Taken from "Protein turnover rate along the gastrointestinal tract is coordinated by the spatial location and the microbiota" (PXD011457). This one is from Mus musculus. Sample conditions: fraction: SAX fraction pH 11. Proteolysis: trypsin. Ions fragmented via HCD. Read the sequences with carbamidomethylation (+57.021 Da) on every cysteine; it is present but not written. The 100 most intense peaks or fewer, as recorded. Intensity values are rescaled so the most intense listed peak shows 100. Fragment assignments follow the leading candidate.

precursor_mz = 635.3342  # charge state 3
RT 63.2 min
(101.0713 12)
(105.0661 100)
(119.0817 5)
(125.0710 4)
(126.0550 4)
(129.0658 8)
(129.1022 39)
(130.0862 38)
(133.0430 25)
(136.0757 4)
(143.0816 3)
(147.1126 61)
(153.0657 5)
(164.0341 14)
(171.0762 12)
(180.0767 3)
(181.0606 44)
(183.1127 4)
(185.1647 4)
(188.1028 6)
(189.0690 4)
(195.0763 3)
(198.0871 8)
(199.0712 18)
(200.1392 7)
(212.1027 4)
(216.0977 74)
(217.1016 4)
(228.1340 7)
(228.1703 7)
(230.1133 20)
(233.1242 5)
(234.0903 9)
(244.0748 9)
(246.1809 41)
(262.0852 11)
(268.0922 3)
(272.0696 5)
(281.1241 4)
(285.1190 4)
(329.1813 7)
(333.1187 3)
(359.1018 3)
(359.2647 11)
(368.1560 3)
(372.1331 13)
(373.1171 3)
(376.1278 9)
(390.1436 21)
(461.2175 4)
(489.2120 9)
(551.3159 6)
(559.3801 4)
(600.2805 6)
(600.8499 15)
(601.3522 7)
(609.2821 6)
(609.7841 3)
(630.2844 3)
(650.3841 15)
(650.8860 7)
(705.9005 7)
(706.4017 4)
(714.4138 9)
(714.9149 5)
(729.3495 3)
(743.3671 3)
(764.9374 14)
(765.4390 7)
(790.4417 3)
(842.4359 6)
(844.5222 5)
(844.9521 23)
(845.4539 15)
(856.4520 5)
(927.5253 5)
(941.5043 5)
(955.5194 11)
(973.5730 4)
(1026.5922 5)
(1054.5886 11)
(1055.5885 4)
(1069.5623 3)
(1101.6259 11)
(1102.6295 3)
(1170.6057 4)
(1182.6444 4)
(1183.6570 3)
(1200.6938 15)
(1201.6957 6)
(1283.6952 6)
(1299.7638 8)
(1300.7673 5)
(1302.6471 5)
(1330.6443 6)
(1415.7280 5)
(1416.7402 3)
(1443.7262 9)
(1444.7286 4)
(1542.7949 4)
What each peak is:
101.0713 → Imm-Q
129.1022 → y1-H2O
130.0862 → y1-NH3
133.0430 → Imm-C(cam)
147.1126 → y1
188.1028 → a2
198.0871 → b2-H2O
199.0712 → b2-NH3
200.1392 → internal-QV-CO
212.1027 → internal-TQ-H2O
216.0977 → b2
217.1016 → b2 13C
228.1340 → internal-QV
228.1703 → y2-H2O
230.1133 → internal-TQ
234.0903 → internal-CT-CO
244.0748 → internal-CT-H2O
246.1809 → y2
262.0852 → internal-CT
329.1813 → internal-TQV
359.1018 → b3-NH3
359.2647 → y3
372.1331 → internal-QCT-H2O
376.1278 → b3
390.1436 → internal-QCT
489.2120 → internal-CTQV
551.3159 → y9++
559.3801 → y5
600.2805 → b10-NH3++
600.8499 → y10++
601.3522 → y10++ 13C
650.3841 → y11++
650.8860 → y11++ 13C
705.9005 → y12-NH3++
706.4017 → y12-NH3++ 13C
714.4138 → y12++
714.9149 → y12++ 13C
764.9374 → y13++
765.4390 → y13++ 13C
844.5222 → y7
844.9521 → y14++
845.4539 → y14++ 13C
973.5730 → y8
1101.6259 → y9
1102.6295 → y9 13C
1200.6938 → y10
1201.6957 → y10 13C
1299.7638 → y11
1300.7673 → y11 13C
Putative peptide: SQCTQVVQERESLLVK
Posterior probability: 99%
Modifications: only the fixed ones
Formula: C79H138N24O28S
Precursor mass error: -1.3 ppm
Matched intensity: 64%
Bonds covered: 12 of 15
Protein match: Desmoplakin (Dsp, E9Q557)
Measured neutral mass: 1902.981 Da
Residues whose order the peaks leave open: S1-Q2, R10-E11, S12-L13